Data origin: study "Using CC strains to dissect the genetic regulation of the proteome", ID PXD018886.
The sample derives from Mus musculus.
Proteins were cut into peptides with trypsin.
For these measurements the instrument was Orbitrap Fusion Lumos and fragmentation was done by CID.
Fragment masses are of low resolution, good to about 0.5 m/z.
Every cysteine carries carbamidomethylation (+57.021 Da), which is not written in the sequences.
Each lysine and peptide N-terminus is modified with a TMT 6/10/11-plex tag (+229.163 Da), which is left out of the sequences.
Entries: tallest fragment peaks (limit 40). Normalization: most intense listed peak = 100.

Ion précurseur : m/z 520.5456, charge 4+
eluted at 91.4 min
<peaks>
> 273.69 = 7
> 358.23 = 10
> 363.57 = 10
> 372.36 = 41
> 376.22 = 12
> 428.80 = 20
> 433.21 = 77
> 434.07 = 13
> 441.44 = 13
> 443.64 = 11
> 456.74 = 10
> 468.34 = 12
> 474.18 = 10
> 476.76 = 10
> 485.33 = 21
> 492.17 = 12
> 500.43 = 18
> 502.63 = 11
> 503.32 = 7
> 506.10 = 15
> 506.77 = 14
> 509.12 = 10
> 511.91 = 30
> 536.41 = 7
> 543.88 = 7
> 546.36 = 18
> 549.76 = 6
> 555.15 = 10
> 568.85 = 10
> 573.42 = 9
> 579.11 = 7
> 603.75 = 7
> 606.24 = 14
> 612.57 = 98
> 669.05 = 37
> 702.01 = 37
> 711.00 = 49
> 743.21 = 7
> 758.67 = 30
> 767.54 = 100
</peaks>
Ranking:
1. DFNHINVELSLLGK, carrying a sodium ion in place of a proton (+21.982 Da) at an undetermined site 90%
Peak identities: 273.69 [y(3)^2+] | 358.23 [y(1)-H2O] | 372.36 [b(4)^2+] | 376.22 [y(1)] | 428.80 [b(5)^2+] | 433.21 [y(2)] | 434.07 [y(2) isotope] | 474.18 [b(2)-H2O] | 492.17 [b(2)] | 506.10 [y(7)^2+] | 546.36 [y(3)] | 555.15 [y(8)^2+] | 579.11 [y(13)^3+] | 606.24 [b(3)] | 612.57 [y(9)^2+] | 669.05 [y(10)^2+] | 702.01 [b(10)-H2O^2+] | 711.00 [b(10)^2+] | 743.21 [b(4)] | 767.54 [b(11)^2+]